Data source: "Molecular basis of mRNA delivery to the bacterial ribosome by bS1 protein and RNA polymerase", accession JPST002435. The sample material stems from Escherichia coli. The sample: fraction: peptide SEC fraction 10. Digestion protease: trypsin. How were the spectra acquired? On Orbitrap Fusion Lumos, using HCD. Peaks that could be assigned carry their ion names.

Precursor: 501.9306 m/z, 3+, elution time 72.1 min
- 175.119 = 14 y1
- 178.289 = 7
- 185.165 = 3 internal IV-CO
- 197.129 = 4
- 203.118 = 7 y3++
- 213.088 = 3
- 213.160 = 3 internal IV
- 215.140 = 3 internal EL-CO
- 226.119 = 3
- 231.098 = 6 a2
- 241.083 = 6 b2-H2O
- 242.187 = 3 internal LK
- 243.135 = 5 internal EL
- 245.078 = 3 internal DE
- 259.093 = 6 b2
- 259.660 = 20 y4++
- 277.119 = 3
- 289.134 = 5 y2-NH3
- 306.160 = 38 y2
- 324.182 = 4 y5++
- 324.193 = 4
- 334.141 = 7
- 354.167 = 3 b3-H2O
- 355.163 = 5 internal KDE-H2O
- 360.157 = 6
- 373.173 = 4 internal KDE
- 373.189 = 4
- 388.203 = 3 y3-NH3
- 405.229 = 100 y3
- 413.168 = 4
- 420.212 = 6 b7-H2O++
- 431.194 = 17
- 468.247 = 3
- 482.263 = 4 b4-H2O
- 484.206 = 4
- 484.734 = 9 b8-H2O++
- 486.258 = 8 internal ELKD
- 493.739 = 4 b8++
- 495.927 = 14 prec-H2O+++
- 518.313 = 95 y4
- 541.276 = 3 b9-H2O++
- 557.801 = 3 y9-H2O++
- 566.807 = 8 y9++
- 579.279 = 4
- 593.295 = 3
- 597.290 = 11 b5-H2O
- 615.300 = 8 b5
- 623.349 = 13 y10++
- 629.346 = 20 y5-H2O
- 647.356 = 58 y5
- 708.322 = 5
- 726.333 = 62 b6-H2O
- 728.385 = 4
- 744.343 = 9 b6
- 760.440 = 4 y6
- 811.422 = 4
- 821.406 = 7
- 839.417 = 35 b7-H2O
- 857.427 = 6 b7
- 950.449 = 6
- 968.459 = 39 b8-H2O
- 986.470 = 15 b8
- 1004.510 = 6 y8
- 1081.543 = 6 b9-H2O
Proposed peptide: EELKDELEIVMR 99%
Modified residues: none
Chemical formula: C64H110N16O23S
Backbone bonds with an ion: 10 of 11
Source protein: Phospho-2-dehydro-3-deoxyheptonate aldolase, Phe-sensitive (aroG, P0AB92)
Species: Escherichia coli
Stretches of unproven order: none